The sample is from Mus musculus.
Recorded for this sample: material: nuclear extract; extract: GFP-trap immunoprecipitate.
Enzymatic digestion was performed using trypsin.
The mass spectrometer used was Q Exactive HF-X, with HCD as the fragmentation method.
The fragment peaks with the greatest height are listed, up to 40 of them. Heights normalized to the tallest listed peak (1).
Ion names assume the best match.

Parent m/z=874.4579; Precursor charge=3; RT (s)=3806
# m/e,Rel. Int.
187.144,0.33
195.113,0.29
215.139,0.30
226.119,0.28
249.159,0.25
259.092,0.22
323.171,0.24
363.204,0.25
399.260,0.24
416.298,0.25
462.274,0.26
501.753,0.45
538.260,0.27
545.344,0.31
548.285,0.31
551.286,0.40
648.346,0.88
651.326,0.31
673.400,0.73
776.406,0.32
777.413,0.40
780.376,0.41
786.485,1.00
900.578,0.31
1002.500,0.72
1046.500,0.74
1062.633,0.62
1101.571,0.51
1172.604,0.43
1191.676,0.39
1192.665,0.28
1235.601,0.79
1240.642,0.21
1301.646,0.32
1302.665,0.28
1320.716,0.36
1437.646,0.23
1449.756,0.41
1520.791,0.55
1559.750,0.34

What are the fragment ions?
416.298 is y(3); 545.344 is y(4); 673.400 is y(5); 786.485 is y(6); 1062.633 is y(8); 1191.676 is y(9); 1320.716 is y(10); 1449.756 is y(11); 1520.791 is y(12); 648.346 is b(5); 1002.500 is b(8); 501.753 is b(8)²⁺; 1101.571 is b(9); 551.286 is b(9)²⁺; 1172.604 is b(10); 1301.646 is b(11); 651.326 is b(11)²⁺; 1559.750 is b(13); 780.376 is b(13)²⁺; 249.159 is a(2); 363.204 is a(3); 259.092 is EE internal

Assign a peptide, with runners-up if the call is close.
LYNRTPEQVAEEEYLLQELRK
Probability correct: 0.99